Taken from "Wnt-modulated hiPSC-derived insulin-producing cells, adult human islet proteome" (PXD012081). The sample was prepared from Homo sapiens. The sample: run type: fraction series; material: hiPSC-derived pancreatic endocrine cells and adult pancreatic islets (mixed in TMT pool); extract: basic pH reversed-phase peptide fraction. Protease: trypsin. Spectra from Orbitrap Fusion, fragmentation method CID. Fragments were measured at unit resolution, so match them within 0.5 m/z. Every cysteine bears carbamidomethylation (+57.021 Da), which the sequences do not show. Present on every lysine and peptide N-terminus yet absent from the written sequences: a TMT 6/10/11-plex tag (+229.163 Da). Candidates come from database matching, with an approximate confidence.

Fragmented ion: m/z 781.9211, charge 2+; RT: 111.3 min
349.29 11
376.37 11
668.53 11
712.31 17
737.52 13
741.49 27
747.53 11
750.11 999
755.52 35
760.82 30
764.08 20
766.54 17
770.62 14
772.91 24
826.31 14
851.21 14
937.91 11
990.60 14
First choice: FM(ox)NVNPFPVPR (toss-up, 60%)
Fragment ions:
772.91  parent-H2O++